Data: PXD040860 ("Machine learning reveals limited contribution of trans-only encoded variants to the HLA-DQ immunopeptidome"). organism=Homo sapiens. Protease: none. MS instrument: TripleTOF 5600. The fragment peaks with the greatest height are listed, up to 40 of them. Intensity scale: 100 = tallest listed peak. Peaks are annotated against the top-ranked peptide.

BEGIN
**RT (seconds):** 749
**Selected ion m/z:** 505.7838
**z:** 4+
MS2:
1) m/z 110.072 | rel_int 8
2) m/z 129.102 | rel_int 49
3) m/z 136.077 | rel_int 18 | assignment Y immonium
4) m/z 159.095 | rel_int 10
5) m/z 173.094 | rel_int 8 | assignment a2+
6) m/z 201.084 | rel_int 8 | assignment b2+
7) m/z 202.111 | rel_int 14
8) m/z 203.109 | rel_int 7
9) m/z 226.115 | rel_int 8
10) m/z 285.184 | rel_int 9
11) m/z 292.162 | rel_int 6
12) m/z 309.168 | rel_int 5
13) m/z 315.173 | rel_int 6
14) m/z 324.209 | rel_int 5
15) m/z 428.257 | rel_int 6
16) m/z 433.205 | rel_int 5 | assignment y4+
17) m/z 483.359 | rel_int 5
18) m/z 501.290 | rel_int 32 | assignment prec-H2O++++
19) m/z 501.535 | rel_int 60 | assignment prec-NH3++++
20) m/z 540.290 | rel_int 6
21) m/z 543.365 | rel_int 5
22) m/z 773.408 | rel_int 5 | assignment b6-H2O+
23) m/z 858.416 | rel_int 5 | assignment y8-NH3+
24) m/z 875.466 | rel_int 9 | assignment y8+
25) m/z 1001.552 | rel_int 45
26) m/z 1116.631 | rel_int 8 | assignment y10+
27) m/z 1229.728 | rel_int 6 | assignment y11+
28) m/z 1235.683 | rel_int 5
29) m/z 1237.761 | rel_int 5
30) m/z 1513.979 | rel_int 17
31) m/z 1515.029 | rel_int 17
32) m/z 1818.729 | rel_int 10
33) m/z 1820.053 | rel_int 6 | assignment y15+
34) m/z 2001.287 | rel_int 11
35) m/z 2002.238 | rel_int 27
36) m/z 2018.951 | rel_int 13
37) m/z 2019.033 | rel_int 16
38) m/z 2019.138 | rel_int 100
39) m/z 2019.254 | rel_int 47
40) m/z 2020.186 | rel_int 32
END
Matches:
* EALYKWLLKKEGKDKNG - 90%
PTMs: none
Calculated mass: 2019.1153 Da
Matched intensity: 26%
Bonds covered: 5 of 16
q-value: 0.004
From protein: Nuclear receptor coactivator 4 (NCOA4, Q13772)
Protein positions: 425-441
Taxon: Homo sapiens
Observed mass: 2019.106 Da
Stretches of unproven order: E1-A2, L3-W6, L8-K9, K10-K13, D14-G17